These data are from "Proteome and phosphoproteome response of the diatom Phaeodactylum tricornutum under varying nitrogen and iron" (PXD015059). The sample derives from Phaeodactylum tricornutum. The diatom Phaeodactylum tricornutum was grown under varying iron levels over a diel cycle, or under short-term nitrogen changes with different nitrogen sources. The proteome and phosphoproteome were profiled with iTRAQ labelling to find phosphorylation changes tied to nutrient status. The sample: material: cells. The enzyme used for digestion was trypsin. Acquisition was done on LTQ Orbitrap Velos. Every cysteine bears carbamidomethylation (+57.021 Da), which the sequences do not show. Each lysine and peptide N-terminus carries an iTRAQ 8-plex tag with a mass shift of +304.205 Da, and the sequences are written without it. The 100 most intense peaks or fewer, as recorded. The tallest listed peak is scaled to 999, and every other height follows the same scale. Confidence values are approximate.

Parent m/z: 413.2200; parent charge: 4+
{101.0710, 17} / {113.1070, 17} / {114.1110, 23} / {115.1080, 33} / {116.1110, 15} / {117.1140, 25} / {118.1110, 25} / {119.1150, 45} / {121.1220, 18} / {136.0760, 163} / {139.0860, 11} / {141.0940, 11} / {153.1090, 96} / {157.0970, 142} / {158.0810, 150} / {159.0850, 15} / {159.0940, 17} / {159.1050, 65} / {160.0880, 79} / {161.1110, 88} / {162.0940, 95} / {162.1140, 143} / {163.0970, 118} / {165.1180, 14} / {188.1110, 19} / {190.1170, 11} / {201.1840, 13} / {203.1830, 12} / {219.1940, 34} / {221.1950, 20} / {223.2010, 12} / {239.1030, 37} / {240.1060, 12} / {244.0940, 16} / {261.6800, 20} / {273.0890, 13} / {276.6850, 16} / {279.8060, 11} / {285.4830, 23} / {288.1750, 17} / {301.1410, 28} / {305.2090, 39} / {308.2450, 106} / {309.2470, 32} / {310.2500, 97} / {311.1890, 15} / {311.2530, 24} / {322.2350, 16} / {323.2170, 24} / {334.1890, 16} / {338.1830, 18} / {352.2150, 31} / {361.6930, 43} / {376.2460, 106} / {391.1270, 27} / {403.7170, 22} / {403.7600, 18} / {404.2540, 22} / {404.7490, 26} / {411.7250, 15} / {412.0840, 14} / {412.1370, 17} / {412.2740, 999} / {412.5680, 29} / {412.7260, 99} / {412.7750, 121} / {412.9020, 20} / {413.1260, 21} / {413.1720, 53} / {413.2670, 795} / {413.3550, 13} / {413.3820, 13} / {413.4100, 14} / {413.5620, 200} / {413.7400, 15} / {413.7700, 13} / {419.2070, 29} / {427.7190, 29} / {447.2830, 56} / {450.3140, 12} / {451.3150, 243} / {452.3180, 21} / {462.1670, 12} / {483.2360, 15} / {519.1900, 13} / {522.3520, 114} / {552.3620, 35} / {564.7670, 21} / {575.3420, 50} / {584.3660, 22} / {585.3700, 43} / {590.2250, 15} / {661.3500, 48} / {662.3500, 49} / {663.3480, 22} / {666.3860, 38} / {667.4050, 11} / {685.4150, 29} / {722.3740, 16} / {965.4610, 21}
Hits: {"AAQM(+15.99)DQYAK": "probable, 90%"}
Error: -11.8 ppm
Explained intensity: 19%
Precursor neutral mass: 1648.851 Da
Order taken from the database: D5-Q6
Assignments:
101.07 → imm(Q)
113.11 → reporter
114.11 → reporter
115.11 → reporter
116.11 → reporter
117.11 → reporter
118.11 → reporter
119.12 → reporter
121.12 → reporter
136.08 → imm(Y)
261.68 → y2 2+
305.21 → tag ion
376.25 → b1
391.13 → QM(+15.99)D internal
447.28 → b2
451.32 → y1
452.32 → y1 13C
522.35 → y2
575.34 → b3
667.41 → y3-H2O
685.42 → y3
722.37 → b4
965.46 → b6